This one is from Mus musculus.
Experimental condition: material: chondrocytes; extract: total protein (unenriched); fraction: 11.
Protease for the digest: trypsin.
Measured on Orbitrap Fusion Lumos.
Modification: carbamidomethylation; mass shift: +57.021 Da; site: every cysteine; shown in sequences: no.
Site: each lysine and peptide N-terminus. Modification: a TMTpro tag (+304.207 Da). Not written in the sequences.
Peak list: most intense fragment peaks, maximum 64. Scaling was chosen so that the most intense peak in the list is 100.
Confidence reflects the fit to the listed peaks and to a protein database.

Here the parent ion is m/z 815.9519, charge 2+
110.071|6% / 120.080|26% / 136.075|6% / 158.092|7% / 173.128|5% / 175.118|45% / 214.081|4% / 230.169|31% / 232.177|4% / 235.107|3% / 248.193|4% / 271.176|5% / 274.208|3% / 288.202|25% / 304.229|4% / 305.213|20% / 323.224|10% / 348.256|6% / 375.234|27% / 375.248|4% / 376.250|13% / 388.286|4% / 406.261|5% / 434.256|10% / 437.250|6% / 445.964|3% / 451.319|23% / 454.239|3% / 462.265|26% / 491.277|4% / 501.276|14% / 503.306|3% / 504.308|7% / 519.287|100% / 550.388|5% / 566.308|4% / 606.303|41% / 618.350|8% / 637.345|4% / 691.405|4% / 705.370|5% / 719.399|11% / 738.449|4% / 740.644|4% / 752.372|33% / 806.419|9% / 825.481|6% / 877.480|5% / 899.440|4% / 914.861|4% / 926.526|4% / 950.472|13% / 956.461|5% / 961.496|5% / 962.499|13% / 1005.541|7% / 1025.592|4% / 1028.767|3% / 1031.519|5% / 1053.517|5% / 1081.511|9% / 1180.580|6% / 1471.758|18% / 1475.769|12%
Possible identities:
* EGDVTSGMVK [secure, 99%]
Modifications: only the fixed ones | Formula: C57[13C]14H121N13[15N]4O23S | Intensity explained: 24% | Bond coverage: 9 of 9 | Observed mass: 1629.889 Da | Residues whose order the peaks leave open: none
Assigned peaks:
305.213,cleaved tag
406.261,a1
434.256,b1
451.319,y1
491.277,b2
550.388,y2
606.303,b3
705.370,b4
738.449,y4
806.419,b5
825.481,y5
926.526,y6
950.472,b7
1025.592,y7
1053.517,a8
1081.511,b8
1180.580,b9